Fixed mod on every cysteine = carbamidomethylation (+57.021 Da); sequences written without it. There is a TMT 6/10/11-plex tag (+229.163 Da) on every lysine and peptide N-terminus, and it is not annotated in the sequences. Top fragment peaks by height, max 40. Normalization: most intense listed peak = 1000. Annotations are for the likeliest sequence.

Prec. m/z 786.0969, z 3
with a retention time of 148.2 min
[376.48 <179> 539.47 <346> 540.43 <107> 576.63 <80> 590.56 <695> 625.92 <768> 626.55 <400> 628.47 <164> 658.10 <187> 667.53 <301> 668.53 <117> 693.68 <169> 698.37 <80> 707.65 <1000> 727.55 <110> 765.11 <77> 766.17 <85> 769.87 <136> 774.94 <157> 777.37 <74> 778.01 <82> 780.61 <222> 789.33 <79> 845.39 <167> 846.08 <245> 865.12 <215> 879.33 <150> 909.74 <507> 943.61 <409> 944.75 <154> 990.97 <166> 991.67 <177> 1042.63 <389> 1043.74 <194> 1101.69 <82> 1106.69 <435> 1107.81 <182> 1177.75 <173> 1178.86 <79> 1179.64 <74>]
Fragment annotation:
ion	m/z
y1	376.48
y2	539.47
y3	667.53
y4	780.61
y5	943.61
y6	1106.69
y7	1177.75
y8^2+	658.10
y11^2+	865.12
b4	628.47
b5	727.55
b7	1042.63
b8^2+	590.56
b9^2+	625.92
b10^2+	707.65
b11^2+	789.33
b12^2+	845.39
b13^2+	909.74
b14^2+	990.97
b10-H2O^2+	698.37
y2 iso1	540.43
y3 iso1	668.53
y5 iso1	944.75
b7 iso1	1043.74
y6 iso1	1107.81
y7 iso1	1178.86
Ranked matches:
1) LGIDVWEHAYYLQYK (99%)
Formula: C108[13C]8H168N22[15N]2O28; Monoisotopic mass: 2355.2669 Da; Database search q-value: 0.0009; Taxon: Mus musculus; Observed mass: 2355.269 Da; Order not fixed by the main ion series: L1-D4, W6-E7

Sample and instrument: Sample: Mus musculus. The proteins were cleaved with trypsin. Setup: Orbitrap Fusion, CID. Low-resolution MS/MS; allow 0.5 m/z on fragment masses.